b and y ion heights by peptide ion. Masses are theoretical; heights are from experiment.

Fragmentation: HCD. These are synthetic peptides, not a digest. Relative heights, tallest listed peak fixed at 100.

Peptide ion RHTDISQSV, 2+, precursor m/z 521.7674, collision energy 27
118.086[15] <y1>
205.118[80] <y2>
255.625[5] <b4^2>
294.167[12] <b2>
312.167[15] <b5^2>
333.177[10] <y3>
355.683[18] <b6^2>
395.215[7] <b3>
419.712[53] <b7^2>
420.209[27] <y4>
463.228[80] <b8^2>
510.242[36] <b4>
533.293[2] <y5>
623.326[75] <b5>
710.358[49] <b6>
749.368[1] <y7>
838.417[100] <b7>
925.449[16] <b8>

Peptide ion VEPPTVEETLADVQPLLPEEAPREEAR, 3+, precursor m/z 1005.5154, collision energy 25
229.118[100] <b2>
592.289[50] <y10^2>
753.899[25] <y13^2>
867.463[75] <y15^2>
924.976[25] <y16^2>
960.495[50] <y17^2>
1132.082[25] <y20^2>
1196.603[50] <y21^2>
1345.188[50] <y24^2>
1393.714[100] <y25^2>

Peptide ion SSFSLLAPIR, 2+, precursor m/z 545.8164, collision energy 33
175.071[12] <b2>
175.119[9] <y1>
322.140[8] <b3>
385.256[35] <y3>
409.172[8] <b4>
456.293[75] <y4>
522.256[3] <b5>
569.377[100] <y5>
635.340[1] <b6>
682.461[35] <y6>
769.493[56] <y7>
916.561[13] <y8>

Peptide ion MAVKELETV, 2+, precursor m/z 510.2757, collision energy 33
118.086[65] <y1>
203.085[70] <b2>
219.134[100] <y2>
302.153[14] <b3>
401.212[4] <b7^2>
430.248[7] <b4>
559.291[29] <b5>
672.375[29] <b6>
718.398[28] <y6>
801.417[49] <b7>
817.467[28] <y7>
888.504[22] <y8>
902.465[18] <b8>

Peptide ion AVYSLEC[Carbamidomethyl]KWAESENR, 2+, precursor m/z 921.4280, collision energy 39
171.113[54] <b2>
175.119[32] <y1>
289.162[53] <y2>
334.176[20] <b3>
418.204[5] <y3>
421.208[15] <b4>
505.237[55] <y4>
510.249[3] <y8^2>
590.264[4] <y9^2>
634.279[26] <y5>
669.313[3] <b11^2>
705.316[76] <y6>
754.844[3] <y12^2>
891.396[100] <y7>
1019.490[34] <y8>
1179.521[50] <y9>
1308.564[42] <y10>
1421.648[14] <y11>
1508.680[22] <y12>
1671.743[10] <y13>

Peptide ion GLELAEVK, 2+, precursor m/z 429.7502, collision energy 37
147.113[51] <y1>
171.113[57] <b2>
246.181[100] <y2>
300.155[20] <b3>
375.224[18] <y3>
413.239[6] <b4>
446.261[56] <y4>
559.345[33] <y5>
688.388[32] <y6>